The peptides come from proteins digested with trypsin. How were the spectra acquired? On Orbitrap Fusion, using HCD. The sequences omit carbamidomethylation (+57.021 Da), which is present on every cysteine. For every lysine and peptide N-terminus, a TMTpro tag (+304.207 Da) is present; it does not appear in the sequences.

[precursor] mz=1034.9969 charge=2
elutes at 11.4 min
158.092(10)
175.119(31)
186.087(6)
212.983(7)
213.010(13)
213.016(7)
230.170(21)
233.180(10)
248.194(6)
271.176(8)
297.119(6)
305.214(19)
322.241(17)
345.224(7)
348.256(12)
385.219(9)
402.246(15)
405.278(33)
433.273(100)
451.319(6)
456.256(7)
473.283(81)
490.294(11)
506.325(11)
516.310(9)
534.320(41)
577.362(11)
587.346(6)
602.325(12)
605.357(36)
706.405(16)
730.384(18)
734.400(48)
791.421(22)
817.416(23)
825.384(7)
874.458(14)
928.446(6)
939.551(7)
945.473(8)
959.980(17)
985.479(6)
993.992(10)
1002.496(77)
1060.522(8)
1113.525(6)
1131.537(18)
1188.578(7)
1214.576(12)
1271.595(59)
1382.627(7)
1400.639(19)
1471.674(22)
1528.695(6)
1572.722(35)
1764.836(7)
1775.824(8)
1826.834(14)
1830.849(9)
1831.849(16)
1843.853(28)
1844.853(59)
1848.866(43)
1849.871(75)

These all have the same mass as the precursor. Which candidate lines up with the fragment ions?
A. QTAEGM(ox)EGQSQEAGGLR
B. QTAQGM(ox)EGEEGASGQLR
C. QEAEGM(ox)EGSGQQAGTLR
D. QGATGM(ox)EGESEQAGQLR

QTAEGM(ox)EGQSQEAGGLR, listed as A.

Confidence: 99%
Interpreted peaks: b1 at 433.273, y5 at 473.283, y10 at 1002.496, y13-64 at 1271.595, b4 at 734.400, b2 at 534.320, b3 at 605.357, y16-64 at 1572.722, a1 at 405.278, y1 at 175.119, y8 at 817.416, y15-64 at 1471.674, b5 at 791.421, cleaved tag at 305.214, y14-64 at 1400.639, y11 at 1131.537, y7 at 730.384, a4 at 706.405, y4 at 402.246, b6-64 at 874.458, y12-64 at 1214.576, y6 at 602.325, a3 at 577.362, a2 at 506.325, y1-17 at 158.092, y4-17 at 385.219, b2-18 at 516.310, y2-17 at 271.176, y9 at 945.473, b8-64 at 1060.522, y5-17 at 456.256, y3 at 345.224, b9-64 at 1188.578, y9-17 at 928.446, y11-18 at 1113.525, b3-18 at 587.346, int GQ at 186.087